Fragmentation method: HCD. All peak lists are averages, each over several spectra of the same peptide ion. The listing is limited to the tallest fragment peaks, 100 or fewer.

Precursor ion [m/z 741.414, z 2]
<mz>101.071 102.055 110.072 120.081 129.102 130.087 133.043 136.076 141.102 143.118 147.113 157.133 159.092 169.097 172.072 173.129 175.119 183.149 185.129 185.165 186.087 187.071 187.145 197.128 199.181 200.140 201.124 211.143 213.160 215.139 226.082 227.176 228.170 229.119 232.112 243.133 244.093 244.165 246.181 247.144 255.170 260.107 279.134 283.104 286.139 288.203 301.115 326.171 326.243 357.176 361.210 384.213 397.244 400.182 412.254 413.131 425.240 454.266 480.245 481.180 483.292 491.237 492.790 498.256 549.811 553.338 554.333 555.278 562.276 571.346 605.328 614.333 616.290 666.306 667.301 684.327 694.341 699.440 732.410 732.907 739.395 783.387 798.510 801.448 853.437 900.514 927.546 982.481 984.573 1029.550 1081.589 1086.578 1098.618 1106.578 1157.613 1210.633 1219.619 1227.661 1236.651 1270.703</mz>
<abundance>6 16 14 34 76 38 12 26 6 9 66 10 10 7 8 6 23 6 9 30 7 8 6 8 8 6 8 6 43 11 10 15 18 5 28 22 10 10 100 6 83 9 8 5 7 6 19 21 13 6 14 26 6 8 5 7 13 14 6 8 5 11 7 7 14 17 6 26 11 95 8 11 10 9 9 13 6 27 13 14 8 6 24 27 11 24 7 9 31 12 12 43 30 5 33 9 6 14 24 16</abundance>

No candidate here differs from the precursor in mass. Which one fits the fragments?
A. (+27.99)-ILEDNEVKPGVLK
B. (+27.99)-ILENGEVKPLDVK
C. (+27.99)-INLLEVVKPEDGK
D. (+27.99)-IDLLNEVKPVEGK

B
Matching the b and y ions to the spectrum gives 8 for A, 20 for B, 1 for C and 2 for D.

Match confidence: confident
Fragment ions:
147.113  y1
246.181  y2
361.210  y3
571.346  y5
699.440  y6
798.510  y7
927.546  y8
984.573  y9
492.790  y9++
1098.618  y10
549.811  y10++
1227.661  y11
614.333  y11++
255.170  b2
384.213  b3
498.256  b4
555.278  b5
684.327  b6
783.387  b7
1236.651  b11
129.102  y1-H2O
130.087  y1-NH3
228.170  y2-H2O
553.338  y5-H2O
1081.589  y10-NH3
1210.633  y11-NH3
605.328  y11-H2O++
480.245  b4-H2O
666.306  b6-H2O
1219.619  b11-NH3
227.176  a2
732.410  precursor-H2O++
732.907  precursor-NH3++
172.072  internal NG
183.149  internal PL-CO
187.071  internal GE
201.124  internal EV-CO
211.143  internal PL
215.139  internal LE-CO
226.082  internal EN-H2O
229.119  internal EV
243.133  internal LE
244.093  internal EN
283.104  internal ENG-H2O
286.139  internal GEV
301.115  internal ENG
326.171  internal PLD
357.176  internal LEN
400.182  internal NGEV
425.240  internal PLDV
454.266  internal EVKP
102.055  immonium E
554.333  y5-H2O isotope